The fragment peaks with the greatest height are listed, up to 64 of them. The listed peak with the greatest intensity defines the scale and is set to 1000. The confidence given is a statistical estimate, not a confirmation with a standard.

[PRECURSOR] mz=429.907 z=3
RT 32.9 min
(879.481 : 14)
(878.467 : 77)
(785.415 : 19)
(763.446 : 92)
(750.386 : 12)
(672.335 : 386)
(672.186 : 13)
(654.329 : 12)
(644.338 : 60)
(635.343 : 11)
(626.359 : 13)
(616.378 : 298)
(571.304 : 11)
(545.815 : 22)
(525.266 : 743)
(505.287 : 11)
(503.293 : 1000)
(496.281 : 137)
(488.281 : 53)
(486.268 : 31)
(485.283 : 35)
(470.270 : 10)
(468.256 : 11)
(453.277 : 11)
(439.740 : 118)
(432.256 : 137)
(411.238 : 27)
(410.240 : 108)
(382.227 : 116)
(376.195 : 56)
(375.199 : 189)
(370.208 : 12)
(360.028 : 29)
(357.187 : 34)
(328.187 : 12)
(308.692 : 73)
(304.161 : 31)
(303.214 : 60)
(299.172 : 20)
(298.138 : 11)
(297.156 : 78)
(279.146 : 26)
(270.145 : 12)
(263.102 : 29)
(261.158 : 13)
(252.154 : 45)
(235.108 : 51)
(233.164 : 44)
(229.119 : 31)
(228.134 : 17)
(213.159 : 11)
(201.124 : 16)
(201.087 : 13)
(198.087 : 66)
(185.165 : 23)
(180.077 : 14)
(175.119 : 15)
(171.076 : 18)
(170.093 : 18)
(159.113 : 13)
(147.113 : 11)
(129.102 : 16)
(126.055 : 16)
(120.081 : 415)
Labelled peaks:
imm(F) 120.081
y1-H2O 129.102
y1 147.113
a2 170.093
b2-H2O 180.077
internal VL-CO 185.165
b2 198.087
internal AE 201.087
internal LD-CO 201.124
internal VL 213.159
internal LD 229.119
internal FI-CO 233.164
internal DF-CO 235.108
internal FI 261.158
internal DF 263.102
b3-H2O 279.146
b3 297.156
y2 303.214
y5²⁺ 308.692
internal VLD 328.187
internal AER 357.187
y6²⁺ 382.227
b4 410.240
y3 432.256
y7²⁺ 439.740
internal IAER 470.270
y4-H2O 485.283
y4-NH3 486.268
y8²⁺ 496.281
y4 503.293
b5 525.266
y9²⁺ 545.815
b10²⁺ 571.304
y5 616.378
a6 644.338
b6-H2O 654.329
b6 672.335
y6 763.446
b7 785.415
y7 878.467
ID: QS[Dehydrated]VLDFIAERK (confidence 90%)
Modified residues: dehydration on S2 | Molecular formula: C58H94N16O17 | Monoisotopic mass: 1286.6983 Da | Share of listed intensity explained: 87% | Bonds covered: 9 of 10 | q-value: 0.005 | Organism: Akkermansia muciniphila | Neutral mass: 1286.699 Da | Order taken from the database: Q1-S2

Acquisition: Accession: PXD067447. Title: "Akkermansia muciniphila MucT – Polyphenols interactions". This one is from Akkermansia muciniphila ATCC BAA-835. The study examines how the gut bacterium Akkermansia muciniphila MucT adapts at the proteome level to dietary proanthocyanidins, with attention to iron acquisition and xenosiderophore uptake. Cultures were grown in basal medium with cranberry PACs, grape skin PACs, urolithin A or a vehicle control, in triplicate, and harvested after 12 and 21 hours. Experimental condition: strain: MucT (ATCC BAA-835); material: cells; medium: basal medium; treatment: vehicle control; time: 21 h. Peptides were generated by digestion with trypsin. For these measurements the instrument was Orbitrap Exploris 480 and fragmentation was done by HCD.